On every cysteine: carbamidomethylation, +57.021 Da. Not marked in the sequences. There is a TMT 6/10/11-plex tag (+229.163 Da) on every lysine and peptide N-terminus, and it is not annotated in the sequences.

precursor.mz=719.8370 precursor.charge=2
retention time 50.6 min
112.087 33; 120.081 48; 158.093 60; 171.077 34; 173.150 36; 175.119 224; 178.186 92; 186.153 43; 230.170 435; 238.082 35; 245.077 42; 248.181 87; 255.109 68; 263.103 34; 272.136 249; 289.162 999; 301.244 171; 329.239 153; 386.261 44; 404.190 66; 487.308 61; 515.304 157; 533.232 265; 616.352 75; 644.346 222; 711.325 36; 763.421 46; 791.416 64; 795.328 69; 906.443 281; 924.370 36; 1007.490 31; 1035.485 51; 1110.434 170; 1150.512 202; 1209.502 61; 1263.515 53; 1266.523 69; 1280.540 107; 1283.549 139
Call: VGEEFDEDNR
P(correct): 0.99
Modifications: only the fixed ones
Calculated monoisotopic mass: 1437.6575 Da
Mass error: +1.4 ppm
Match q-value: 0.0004
Source protein: Retinoid-binding protein 7 (RBP7, Q96R05)
Order not fixed by the main ion series: none
Explained peaks: [(175.119, "y1"), (289.162, "y2"), (404.190, "y3"), (533.232, "y4"), (795.328, "y6"), (924.370, "y7"), (1110.434, "y9"), (329.239, "b1"), (386.261, "b2"), (515.304, "b3"), (644.346, "b4"), (791.416, "b5"), (906.443, "b6"), (1035.485, "b7"), (1150.512, "b8"), (158.093, "y1-NH3"), (272.136, "y2-NH3"), (301.244, "a1"), (487.308, "a3"), (616.352, "a4"), (763.421, "a5"), (1007.490, "a7"), (711.325, "precursor-NH3++"), (245.077, "internal DE"), (263.103, "internal FD"), (112.087, "immonium R-NH3"), (120.081, "immonium F"), (230.170, "cleaved tag")]

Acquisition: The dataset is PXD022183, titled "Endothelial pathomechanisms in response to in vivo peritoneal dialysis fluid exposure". Taxonomy: Homo sapiens. Micro-dissected arteriolar rings lysed in urea/thiourea/CHAPS buffer, FASP tryptic digestion, TMT 10-plex labelling, pooled, high-pH reverse-phase offline fractionation, low-pH nano-LC-MS/MS with data-dependent top-15 HCD on Orbitrap. The digestion used trypsin. MS2 spectra: HCD, acquired on Q Exactive.